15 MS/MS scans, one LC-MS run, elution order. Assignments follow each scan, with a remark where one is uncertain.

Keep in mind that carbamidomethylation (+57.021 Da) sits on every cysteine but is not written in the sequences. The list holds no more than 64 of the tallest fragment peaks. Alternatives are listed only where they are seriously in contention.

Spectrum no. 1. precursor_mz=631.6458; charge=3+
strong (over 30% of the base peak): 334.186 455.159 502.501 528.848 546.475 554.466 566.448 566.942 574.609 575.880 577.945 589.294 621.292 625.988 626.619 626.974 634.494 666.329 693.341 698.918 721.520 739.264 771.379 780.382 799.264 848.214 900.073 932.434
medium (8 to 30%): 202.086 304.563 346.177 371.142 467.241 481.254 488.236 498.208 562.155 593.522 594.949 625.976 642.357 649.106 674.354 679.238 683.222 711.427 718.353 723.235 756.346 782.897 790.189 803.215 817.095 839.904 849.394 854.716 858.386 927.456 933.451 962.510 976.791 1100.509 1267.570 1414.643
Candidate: T[Dehydrated]LHPDLGTDKDKEQWK
Estimated confidence: outside chance
Also possible: TLHPD[Dehydrated]LGTDKDKEQWK [outside chance]
Localization is not certain.
Interpreted peaks (top candidate): 481.25 y(7)^2+, 589.29 y(9)^2+ +TD, 674.35 y(11)^2+ +LG, 780.38 y(13)^2+ +PD, 334.19 b(3) +T[Dehydrated]LH, 932.43 b(9), 771.38 y(13)-H2O^2+, 839.90 y(14)-H2O^2+, 625.98 p-NH3^3+

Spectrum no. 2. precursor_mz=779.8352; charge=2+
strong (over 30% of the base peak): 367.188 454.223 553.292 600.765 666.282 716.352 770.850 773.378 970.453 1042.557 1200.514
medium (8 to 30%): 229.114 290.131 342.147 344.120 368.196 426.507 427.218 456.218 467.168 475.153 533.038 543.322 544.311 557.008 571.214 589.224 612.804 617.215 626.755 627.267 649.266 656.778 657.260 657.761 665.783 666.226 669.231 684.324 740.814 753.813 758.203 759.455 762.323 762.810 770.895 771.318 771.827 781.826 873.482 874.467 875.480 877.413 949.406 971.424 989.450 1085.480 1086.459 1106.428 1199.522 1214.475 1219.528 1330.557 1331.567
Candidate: EVMNDNT[Dehydrated]GYVSGYK
Estimated confidence: probable
Modified residues: dehydration on T7; Chemical formula: C67H99N17O24S
Interpreted peaks: 454.22 y(4), 553.29 y(5) +V, 716.35 y(6) +Y, 773.38 y(7) +G, 970.45 y(9) +NT[Dehydrated], 1085.48 y(10) +D, 1199.52 y(11) +N, 1330.56 y(12) +M, 665.78 y(12)^2+, 229.11 b(2) +EV, 589.22 b(5) +MND, 656.78 y(12)-H2O^2+, 342.15 b(3)-H2O, 571.21 b(5)-H2O, 771.32 p-NH3^2+, 475.15 MNDN internal

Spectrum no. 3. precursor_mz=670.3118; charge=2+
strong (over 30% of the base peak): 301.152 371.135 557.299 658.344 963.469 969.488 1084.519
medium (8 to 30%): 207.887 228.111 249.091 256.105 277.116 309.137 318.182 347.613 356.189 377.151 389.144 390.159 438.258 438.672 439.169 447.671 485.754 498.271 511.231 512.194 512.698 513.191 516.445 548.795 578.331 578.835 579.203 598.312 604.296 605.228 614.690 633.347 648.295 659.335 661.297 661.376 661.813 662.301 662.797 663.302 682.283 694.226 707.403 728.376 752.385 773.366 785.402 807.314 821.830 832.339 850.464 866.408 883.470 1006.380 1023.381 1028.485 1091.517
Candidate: unassigned

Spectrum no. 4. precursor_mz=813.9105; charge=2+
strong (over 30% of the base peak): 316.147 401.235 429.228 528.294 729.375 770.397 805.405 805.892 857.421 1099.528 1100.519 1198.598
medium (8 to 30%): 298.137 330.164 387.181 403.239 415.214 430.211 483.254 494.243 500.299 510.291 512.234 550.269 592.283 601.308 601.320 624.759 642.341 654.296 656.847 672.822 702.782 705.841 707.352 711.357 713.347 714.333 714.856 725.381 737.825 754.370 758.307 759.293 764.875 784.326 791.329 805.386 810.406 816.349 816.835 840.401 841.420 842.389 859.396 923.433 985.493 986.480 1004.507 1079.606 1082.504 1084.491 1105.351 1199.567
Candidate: VTDLVNQQQT[Dehydrated]LEEK
Estimated confidence: outside chance
Also possible: VTDLVNQQQTLE[Dehydrated]EK [outside chance]; VTDLVNQQQTLEE[Dehydrated]K [outside chance]
Localization is not certain.
Interpreted peaks (top candidate): 601.32 y(5), 729.38 y(6) +Q, 857.42 y(7) +Q, 985.49 y(8) +Q, 1099.53 y(9) +N, 550.27 y(9)^2+, 1198.60 y(10) +V, 316.15 b(3) +VTD, 429.23 b(4) +L, 528.29 b(5) +V, 642.34 b(6) +N, 770.40 b(7) +Q, 387.18 y(3)-H2O, 711.36 y(6)-H2O, 840.40 y(7)-NH3, 1082.50 y(9)-NH3, 298.14 b(3)-H2O, 510.29 b(5)-H2O, 401.24 a(4), 805.41 p-NH3^2+, 330.16 TDL internal

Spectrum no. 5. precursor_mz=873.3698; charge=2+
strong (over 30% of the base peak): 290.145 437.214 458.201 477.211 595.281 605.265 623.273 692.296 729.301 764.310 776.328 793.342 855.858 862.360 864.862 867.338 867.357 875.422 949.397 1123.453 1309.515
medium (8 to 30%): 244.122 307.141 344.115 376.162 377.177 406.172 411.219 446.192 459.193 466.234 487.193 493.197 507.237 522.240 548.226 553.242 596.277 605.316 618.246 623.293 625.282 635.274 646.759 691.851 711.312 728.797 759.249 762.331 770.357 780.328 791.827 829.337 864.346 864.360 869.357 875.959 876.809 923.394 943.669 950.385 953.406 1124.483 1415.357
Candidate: FAAFGESSSS[Dehydrated]GTEMNNK
Estimated confidence: probable
Modified residues: dehydration on S10; Chemical formula: C73H108N20O28S
Interpreted peaks: 635.27 y(5), 793.34 y(7) +GT, 862.36 y(8) +S[Dehydrated], 949.40 y(9) +S, 1123.45 y(11) +SS, 1309.52 y(13) +GE, 728.80 y(14)^2+ +F, 764.31 y(15)^2+ +A, 290.15 b(3) +FAA, 437.21 b(4) +F, 623.27 b(6) +GE, 244.12 y(2)-NH3, 618.25 y(5)-NH3, 776.33 y(7)-NH3, 646.76 y(13)-NH3^2+, 605.27 b(6)-H2O, 692.30 b(7)-H2O, 595.28 a(6), 864.36 p-H2O^2+, 864.86 p-NH3^2+

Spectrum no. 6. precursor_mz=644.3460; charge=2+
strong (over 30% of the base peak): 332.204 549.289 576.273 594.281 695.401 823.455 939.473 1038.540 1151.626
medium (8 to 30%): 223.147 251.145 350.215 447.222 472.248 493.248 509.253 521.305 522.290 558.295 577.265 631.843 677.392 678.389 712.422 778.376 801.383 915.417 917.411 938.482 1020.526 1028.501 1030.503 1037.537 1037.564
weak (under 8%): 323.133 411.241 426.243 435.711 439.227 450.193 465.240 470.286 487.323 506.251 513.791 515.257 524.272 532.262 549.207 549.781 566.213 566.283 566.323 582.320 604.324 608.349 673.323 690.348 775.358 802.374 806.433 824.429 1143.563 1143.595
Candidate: HLVDE[Dehydrated]PQNLIK
Estimated confidence: favoured
Also possible: HLVD[Dehydrated]EPQNLIK [outside chance]
Localization is not certain.
Interpreted peaks (top candidate): 487.32 y(4), 712.42 y(6) +PQ, 823.46 y(7) +E[Dehydrated], 938.48 y(8) +D, 1037.56 y(9) +V, 251.15 b(2) +HL, 350.22 b(3) +V, 465.24 b(4) +D, 576.27 b(5) +E[Dehydrated], 673.32 b(6) +P, 801.38 b(7) +Q, 915.42 b(8) +N, 1028.50 b(9) +L, 470.29 y(4)-NH3, 695.40 y(6)-NH3, 806.43 y(7)-NH3, 1020.53 y(9)-NH3, 332.20 b(3)-H2O, 447.22 b(4)-H2O, 506.25 b(9)-NH3^2+, 566.32 PQNLI internal

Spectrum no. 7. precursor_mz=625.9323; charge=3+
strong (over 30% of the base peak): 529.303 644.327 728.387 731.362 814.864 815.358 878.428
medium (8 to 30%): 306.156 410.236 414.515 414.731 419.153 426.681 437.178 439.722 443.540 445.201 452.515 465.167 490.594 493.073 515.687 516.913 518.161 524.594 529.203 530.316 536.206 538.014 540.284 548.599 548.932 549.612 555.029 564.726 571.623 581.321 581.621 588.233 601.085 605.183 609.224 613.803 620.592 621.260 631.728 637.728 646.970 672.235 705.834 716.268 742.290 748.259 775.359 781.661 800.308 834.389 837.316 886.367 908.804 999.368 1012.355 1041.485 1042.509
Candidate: SCATDHYYFSDLTT[Dehydrated]GR
Estimated confidence: outside chance
Also possible: SCATDHYYFSDLT[Dehydrated]TGR [outside chance]
Localization is not certain.
Interpreted peaks (top candidate): 529.30 y(5), 644.33 y(6) +D, 731.36 y(7) +S, 878.43 y(8) +F, 439.72 y(8)^2+, 1041.49 y(9) +Y, 814.86 y(14)^2+, 672.24 b(6), 886.37 y(15)-NH3^2+, 815.36 y(14)^2+ 13C

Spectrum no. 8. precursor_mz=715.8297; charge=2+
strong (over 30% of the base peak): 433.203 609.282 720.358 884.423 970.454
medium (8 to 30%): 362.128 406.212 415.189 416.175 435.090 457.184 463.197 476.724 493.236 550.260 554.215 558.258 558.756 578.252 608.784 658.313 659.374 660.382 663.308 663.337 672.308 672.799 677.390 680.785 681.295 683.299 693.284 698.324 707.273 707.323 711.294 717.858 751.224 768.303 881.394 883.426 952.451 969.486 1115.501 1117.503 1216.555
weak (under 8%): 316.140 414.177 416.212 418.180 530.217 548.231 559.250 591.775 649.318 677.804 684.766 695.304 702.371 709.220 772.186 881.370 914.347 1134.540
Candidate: DVTYS[Dehydrated]YGLGSCVK
Estimated confidence: outside chance
Also possible: DVT[Dehydrated]YSYGLGSCVK [outside chance]
Localization is not certain.
Interpreted peaks (top candidate): 406.21 y(3) +CVK, 493.24 y(4) +S, 550.26 y(5) +G, 663.34 y(6) +L, 720.36 y(7) +G, 883.43 y(8) +Y, 952.45 y(9) +S[Dehydrated], 476.72 y(9)^2+, 1115.50 y(10) +Y, 558.26 y(10)^2+, 1216.56 y(11) +T, 608.78 y(11)^2+, 658.31 y(12)^2+ +V, 548.23 b(5), 711.29 b(6) +Y, 768.30 b(7) +G, 881.39 b(8) +L, 702.37 y(7)-H2O, 433.20 y(8)-H2O^2+, 649.32 y(12)-H2O^2+, 530.22 b(5)-H2O, 693.28 b(6)-H2O, 683.30 a(6), 707.32 p-NH3^2+

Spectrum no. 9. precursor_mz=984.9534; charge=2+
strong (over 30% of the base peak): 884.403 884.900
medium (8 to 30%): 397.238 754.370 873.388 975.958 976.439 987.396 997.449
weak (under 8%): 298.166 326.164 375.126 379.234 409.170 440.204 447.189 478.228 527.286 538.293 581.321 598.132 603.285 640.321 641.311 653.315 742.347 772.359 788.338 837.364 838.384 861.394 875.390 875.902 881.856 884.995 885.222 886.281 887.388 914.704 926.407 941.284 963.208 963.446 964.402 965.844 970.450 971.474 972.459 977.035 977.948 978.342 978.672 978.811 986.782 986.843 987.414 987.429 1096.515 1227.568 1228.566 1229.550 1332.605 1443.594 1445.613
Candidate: VTPVEN[Deamidated]TMVDQTDYSIR
Estimated confidence: probable
Modified residues: deamidation on N6; Chemical formula: C83H133N21O32S
Interpreted peaks: 538.29 y(4), 653.32 y(5) +D, 754.37 y(6) +T, 997.45 y(8) +DQ, 1096.52 y(9) +V, 1227.57 y(10) +M, 884.90 y(15)^2+, 397.24 b(4), 641.31 b(6) +EN[Deamidated], 742.35 b(7) +T, 873.39 b(8) +M, 972.46 b(9) +V, 875.90 y(15)-H2O^2+, 926.41 y(16)-H2O^2+, 379.23 b(4)-H2O, 975.96 p-H2O^2+, 976.44 p-NH3^2+, 447.19 N[Deamidated]TMV internal, 1228.57 y(10) 13C

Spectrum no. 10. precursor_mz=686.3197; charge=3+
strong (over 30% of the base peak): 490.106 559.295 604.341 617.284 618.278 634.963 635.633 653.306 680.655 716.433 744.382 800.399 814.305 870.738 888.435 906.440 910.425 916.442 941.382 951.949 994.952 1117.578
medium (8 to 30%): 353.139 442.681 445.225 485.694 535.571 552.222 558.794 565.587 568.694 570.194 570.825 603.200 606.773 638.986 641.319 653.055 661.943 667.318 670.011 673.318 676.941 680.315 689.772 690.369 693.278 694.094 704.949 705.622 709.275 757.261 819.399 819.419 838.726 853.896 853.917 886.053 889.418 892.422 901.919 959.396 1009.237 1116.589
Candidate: GPT[Dehydrated]DCGWGKPISESLESVR
Estimated confidence: outside chance
Interpreted peaks: 690.37 y(6), 819.42 y(7) +E, 906.44 y(8) +S, 1116.59 y(10) +PI, 558.79 y(10)^2+, 744.38 y(13)^2+ +WGK, 910.43 y(16)^2+ +DCG, 951.95 y(17)^2+ +T[Dehydrated], 634.96 y(17)^3+, 667.32 y(18)^3+ +P, 353.14 b(4), 570.19 b(6) +CG, 941.38 b(9) +WGK, 888.44 y(8)-H2O, 889.42 y(8)-NH3, 445.23 y(8)-NH3^2+, 901.92 y(16)-NH3^2+, 680.32 p-H2O^3+, 680.66 p-NH3^3+

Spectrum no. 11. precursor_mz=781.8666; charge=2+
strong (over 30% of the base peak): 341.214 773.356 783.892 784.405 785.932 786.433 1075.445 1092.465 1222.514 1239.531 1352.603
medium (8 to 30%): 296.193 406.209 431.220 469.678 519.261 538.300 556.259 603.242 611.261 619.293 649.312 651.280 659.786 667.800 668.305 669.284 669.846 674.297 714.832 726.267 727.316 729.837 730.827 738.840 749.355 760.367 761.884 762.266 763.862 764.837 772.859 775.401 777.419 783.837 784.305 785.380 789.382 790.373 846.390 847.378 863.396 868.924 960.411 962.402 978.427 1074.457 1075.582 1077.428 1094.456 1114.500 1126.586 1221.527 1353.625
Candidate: no peptide assigned

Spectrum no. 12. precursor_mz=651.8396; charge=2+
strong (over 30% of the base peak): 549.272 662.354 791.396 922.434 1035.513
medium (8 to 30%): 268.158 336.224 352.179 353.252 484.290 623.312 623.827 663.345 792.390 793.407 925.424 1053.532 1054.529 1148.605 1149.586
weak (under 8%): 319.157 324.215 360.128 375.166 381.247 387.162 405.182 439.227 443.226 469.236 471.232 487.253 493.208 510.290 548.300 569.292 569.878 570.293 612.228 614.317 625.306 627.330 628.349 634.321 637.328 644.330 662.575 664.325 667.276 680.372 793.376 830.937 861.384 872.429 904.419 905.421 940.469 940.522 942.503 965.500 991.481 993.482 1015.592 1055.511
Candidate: unknown

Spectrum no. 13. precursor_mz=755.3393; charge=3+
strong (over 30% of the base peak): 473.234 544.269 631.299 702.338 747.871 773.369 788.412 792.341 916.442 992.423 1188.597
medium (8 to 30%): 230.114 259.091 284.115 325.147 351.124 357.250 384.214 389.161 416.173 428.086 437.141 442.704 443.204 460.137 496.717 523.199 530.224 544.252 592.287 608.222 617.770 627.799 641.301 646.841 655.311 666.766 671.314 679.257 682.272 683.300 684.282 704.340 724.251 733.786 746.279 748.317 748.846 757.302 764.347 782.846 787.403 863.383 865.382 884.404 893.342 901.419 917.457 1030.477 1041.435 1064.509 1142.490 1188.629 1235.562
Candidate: YSNDGAALAELEEQAASADKPN
Estimated confidence: secure
Modified residues: none; Chemical formula: C94H146N26O39
Interpreted peaks: 230.11 y(2) +PN, 473.23 y(4) +DK, 544.27 y(5) +A, 631.30 y(6) +S, 702.34 y(7) +A, 773.37 y(8) +A, 901.42 y(9) +Q, 1030.48 y(10) +E, 608.22 b(6), 679.26 b(7) +A, 792.34 b(8) +L, 863.38 b(9) +A, 992.42 b(10) +E, 884.40 y(9)-NH3, 442.70 y(9)-NH3^2+, 1142.49 y(11)-NH3, 627.80 y(12)-H2O^2+, 764.35 a(8), 259.09 EE internal, 443.20 y(9)-NH3^2+ 13C

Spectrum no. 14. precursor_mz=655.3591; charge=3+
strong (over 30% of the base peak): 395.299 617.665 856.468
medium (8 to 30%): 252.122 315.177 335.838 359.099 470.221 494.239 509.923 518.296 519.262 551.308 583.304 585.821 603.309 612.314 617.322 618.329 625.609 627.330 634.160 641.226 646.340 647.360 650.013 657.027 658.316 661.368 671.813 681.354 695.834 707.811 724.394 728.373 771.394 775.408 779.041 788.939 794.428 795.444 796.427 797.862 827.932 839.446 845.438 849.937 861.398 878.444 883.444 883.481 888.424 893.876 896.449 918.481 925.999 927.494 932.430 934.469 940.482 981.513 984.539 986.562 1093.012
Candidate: LITIN[Ammonia-loss]QQWKPIEELQK
Estimated confidence: outside chance
Also possible: LITINQQ[Ammonia-loss]WKPIEELQK [outside chance]; LITINQ[Ammonia-loss]QWKPIEELQK [outside chance]
Localization is not certain.
Interpreted peaks (top candidate): 646.34 y(5), 856.47 y(7) +PI, 585.82 y(9)^2+ +WK, 926.00 y(15)^2+, 617.67 y(15)^3+, 794.43 b(7), 724.39 b(12)^2+, 839.45 y(7)-NH3

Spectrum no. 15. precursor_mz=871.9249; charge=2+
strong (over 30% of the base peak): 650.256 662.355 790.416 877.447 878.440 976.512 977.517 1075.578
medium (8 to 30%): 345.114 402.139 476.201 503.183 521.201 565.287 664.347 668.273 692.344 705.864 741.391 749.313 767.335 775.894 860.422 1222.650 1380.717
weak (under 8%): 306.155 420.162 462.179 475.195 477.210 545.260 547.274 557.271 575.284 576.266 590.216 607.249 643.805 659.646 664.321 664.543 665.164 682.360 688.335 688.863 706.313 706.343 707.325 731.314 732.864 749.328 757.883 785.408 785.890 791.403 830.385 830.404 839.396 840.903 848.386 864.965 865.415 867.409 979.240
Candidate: [Carbamyl]-MSTGTFVVSQPLNYR
Estimated confidence: favoured
Interpreted peaks: 662.36 y(5), 790.42 y(6) +Q, 877.45 y(7) +S, 976.51 y(8) +V, 1075.58 y(9) +V, 1222.65 y(10) +F, 1380.72 y(12) +GT, 741.39 y(13)^2+ +T, 521.20 b(5), 668.27 b(6) +F, 767.34 b(7) +V, 860.42 y(7)-NH3, 682.36 y(12)-NH3^2+, 732.86 y(13)-NH3^2+, 775.89 y(14)-H2O^2+, 345.11 b(3)-H2O, 402.14 b(4)-H2O, 503.18 b(5)-H2O, 650.26 b(6)-H2O, 749.33 b(7)-H2O, 848.39 b(8)-H2O, 977.52 y(8) 13C

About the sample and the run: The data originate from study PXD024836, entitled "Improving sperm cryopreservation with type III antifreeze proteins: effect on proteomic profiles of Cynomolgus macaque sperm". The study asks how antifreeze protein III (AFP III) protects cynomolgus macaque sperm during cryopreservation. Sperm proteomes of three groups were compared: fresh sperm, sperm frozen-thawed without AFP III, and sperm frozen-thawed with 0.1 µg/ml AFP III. Conditions of this sample: organism: Macaca fascicularis; material: sperm. The peptides result from digestion with trypsin. The instrument in this experiment was timsTOF Pro.